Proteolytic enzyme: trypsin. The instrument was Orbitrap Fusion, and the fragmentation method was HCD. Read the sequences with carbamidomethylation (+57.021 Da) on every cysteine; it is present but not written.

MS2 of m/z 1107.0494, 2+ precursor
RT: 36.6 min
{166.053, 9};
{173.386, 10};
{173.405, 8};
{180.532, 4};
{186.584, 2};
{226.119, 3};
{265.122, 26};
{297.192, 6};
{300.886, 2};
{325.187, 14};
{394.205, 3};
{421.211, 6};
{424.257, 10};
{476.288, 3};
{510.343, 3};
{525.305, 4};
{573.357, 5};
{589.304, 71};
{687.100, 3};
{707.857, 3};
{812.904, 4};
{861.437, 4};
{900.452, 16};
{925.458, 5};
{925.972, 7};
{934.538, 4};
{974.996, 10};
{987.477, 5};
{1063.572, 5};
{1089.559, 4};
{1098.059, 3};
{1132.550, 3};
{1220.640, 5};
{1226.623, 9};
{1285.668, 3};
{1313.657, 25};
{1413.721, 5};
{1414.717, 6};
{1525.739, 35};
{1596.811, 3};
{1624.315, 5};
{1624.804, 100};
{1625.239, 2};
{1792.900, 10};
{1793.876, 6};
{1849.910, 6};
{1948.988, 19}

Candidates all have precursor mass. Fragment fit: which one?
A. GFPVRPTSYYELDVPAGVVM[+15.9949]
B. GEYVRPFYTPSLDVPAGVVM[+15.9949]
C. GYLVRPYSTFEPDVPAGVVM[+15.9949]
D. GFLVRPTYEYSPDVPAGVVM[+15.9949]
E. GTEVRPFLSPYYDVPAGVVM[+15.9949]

Pick D, GFLVRPTYEYSPDVPAGVVM[+15.9949].

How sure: near certain, 99%
Fragment annotation:
mz,ion
166.05,y1
226.12,internal PAG
265.12,y2
325.19,internal VPAG
421.21,y4
424.26,internal PAGVV
525.31,y6-CH4SO
573.36,b5
589.30,y6
812.90,b14^2+
861.44,b15^2+
900.45,y9
925.46,b17^2+
975.00,b18^2+
987.48,y10
1063.57,b9
1098.06,precursor-H2O^2+
1132.55,y11-H2O
1226.62,b10
1285.67,a11
1313.66,b11
1525.74,b13
1596.81,a14
1624.80,b14
1792.90,b16
1849.91,b17
1948.99,b18